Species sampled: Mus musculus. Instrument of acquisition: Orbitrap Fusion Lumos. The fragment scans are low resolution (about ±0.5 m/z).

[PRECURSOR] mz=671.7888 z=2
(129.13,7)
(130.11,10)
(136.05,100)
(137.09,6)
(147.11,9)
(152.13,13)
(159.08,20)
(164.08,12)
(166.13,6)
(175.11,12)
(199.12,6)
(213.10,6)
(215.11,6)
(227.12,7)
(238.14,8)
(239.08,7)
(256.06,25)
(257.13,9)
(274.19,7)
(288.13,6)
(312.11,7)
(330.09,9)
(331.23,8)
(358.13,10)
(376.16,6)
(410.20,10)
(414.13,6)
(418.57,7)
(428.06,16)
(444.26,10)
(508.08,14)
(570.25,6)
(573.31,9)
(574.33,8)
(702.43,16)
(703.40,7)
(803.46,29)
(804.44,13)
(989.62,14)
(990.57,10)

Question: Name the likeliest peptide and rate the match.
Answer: S(+79.97)ADWTEELGVR
How sure: very strong
Alternative assignments: n/a

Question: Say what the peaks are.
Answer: 159.08 is W immonium, 175.11 is y1, 239.08 is b2, 256.06 is b3-98, 274.19 is y2, 331.23 is y3, 444.26 is y4, 573.31 is y5, 702.43 is y6, 703.40 is y6 13C, 803.46 is y7, 804.44 is y7 13C, 989.62 is y8, 990.57 is y8 13C

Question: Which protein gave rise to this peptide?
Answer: Formin-2 (Fmn2, Q9JL04), residues 459 to 469.

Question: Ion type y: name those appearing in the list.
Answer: y1, y2, y3, y4, y5, y6, y7 and y8.